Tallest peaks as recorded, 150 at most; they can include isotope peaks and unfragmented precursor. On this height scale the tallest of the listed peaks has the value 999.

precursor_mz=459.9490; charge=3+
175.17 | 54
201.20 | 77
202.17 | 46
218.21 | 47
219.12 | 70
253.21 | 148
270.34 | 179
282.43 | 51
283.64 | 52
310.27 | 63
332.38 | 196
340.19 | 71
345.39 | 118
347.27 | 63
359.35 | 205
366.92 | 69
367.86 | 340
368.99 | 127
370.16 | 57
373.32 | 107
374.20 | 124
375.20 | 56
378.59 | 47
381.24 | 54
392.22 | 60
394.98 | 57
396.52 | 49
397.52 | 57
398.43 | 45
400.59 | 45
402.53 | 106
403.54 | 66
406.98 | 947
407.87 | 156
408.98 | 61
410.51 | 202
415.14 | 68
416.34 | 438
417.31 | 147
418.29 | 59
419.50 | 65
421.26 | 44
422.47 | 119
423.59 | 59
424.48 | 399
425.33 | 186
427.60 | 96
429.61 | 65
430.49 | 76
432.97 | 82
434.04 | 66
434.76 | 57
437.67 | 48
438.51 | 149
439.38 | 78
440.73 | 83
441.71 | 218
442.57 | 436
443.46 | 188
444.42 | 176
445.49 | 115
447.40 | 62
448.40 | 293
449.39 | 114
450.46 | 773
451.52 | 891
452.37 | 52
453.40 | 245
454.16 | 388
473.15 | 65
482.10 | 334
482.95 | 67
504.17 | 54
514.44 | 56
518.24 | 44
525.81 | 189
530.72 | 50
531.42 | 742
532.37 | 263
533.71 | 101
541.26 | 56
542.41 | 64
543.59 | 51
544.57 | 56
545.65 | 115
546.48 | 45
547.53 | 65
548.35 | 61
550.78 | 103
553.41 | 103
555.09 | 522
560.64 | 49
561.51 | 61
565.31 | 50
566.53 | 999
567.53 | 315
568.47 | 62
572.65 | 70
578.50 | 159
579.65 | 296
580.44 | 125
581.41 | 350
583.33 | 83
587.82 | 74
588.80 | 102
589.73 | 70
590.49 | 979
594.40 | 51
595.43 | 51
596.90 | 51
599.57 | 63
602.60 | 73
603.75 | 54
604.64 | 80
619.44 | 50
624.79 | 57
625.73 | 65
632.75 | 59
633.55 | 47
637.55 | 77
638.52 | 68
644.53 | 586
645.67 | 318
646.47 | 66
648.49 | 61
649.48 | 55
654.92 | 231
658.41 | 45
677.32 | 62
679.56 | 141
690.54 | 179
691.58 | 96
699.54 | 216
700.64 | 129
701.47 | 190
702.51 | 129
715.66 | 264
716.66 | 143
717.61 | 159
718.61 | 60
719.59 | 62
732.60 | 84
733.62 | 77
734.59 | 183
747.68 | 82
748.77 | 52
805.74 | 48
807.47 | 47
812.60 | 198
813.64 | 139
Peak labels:
270.34	b_2
332.38	b_6++
345.39	y_3
367.86	b_7++
406.98	y_8++
416.34	y_4
417.31	y_4 13C
424.48	b_8++
438.51	b_4
454.16	precursor-H2O+++
482.10	b_9++
531.42	y_5
532.37	y_5 13C
555.09	y_11++
566.53	b_5
567.53	b_5 13C
644.53	y_6
645.67	y_6 13C
734.59	b_7
812.60	y_8
Call: IRPAKPALDAVAR
Est. probability: 0.99
Calculated mass: 1376.8252 Da
Precursor mass error: -0.0 ppm
Cleavages seen: 8 of 12
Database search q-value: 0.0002

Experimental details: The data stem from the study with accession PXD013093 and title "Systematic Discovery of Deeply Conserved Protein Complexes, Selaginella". Species of origin: Selaginella moellendorffii. Sample details: run type: fraction series; material: green tissue; extract: native protein extract, size exclusion chromatography; fraction: SEC fraction 12. The proteins were cleaved with trypsin. Spectra from Orbitrap Fusion Lumos. Expect fragment mass errors of up to 0.5 m/z.